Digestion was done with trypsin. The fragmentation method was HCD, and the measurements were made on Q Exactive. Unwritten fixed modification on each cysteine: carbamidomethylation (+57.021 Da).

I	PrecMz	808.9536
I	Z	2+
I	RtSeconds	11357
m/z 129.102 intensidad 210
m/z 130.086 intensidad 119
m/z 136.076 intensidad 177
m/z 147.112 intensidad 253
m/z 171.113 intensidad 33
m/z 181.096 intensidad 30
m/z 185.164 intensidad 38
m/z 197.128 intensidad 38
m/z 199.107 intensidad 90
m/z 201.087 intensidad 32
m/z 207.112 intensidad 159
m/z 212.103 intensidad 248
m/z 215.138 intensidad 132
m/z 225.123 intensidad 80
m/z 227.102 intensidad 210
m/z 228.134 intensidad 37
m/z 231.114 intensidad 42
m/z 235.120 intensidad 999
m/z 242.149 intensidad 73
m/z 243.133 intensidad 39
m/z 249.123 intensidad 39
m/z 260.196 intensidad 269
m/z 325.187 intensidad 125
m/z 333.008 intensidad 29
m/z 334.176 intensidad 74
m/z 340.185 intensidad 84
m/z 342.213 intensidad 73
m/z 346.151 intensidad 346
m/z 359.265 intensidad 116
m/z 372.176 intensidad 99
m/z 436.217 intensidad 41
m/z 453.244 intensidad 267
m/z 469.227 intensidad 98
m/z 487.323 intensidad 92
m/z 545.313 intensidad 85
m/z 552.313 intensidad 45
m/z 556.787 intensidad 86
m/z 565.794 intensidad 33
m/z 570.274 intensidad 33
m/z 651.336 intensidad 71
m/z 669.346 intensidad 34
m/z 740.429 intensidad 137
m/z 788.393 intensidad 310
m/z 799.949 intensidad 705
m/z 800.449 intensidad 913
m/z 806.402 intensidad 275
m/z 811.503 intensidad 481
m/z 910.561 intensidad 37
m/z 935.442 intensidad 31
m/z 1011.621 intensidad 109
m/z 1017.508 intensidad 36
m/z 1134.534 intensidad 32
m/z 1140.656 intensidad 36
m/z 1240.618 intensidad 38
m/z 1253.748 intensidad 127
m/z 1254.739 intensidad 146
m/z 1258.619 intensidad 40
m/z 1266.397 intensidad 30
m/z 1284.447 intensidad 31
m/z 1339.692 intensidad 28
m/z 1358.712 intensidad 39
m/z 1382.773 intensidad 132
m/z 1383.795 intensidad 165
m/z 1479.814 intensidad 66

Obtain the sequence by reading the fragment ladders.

The neutral mass is 1615.893 Da for the 2+ precursor at m/z 808.9536.

Series: y; read from: C-terminus; start: water plus a proton (19.018):
y1 147.112: +128.094 = K
y2 260.196: +113.084 = L/I
y3 359.265: +99.069 = V
y4 487.323: +128.058 = Q
y(n) 811.503: +324.180 = unidentified residues
y(n) 910.561: +99.058 = V
y(n) 1011.621: +101.060 = T
y(n) 1140.656: +129.035 = E
y(n) 1253.748: +113.092 = L/I
y(n) 1382.773: +129.025 = E
y(n) 1479.814: +97.041 = P
From the last y ion to the intact peptide (MH+): 137.09 = H

From a start of one proton (1.007), the b ions read from the N-terminal end:
b2 235.120: +234.113 = a gap (could be A + Y, or F + S, or H + P, in either order)
b(n) 806.402: +571.282 = unidentified residues
b(n) 1017.508: +211.106 = a gap (could be N + P, in either order)

b 1017.508 plus y 487.323 differs from the neutral mass plus two protons by 113.08 = L/I

Putting the steps together: HPELETV(211.106 Da)LQVLK. This is not a full sequence. L stands for leucine or isoleucine, which have the same mass.

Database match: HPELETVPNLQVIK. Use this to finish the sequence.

211.106 Da is PN, whose residues add up to 211.096.
Its calculated mass is 1615.893 Da, and the precursor gives 1615.893.

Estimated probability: 99%
Peak labels: y1 +K at 147.112, y2 +I at 260.196, y3 +V at 359.265, y4 +Q at 487.323, y7 +PNL at 811.503, y8 +V at 910.561, y9 +T at 1011.621, y10 +E at 1140.656, y11 +L at 1253.748, y12 +E at 1382.773, y13 +P at 1479.814, y13^2 at 740.429, b2 +HP at 235.120, b7 at 806.402, b9 +PN at 1017.508, b10^2 +L at 565.794, b11 +Q at 1258.619, y1-H2O at 129.102, y1-NH3 at 130.086, b3-H2O at 346.151, b7-H2O at 788.393, b10-H2O^2 at 556.787, b11-H2O at 1240.618, b12-H2O at 1339.692, p-H2O^2 at 799.949, p-NH3^2 at 800.449, int VP at 197.128, int PE-CO at 199.107, int PN at 212.103, int EL-CO at 215.138, int EL-H2O at 225.123, int PE at 227.102, int NL at 228.134, int LQ at 242.149, int EL at 243.133, int PNL at 325.187, int PEL at 340.185, int ELE at 372.176, int PNLQ at 453.244, int PELE at 469.227, int PNLQV at 552.313, int PELET at 570.274, int PELETV at 669.346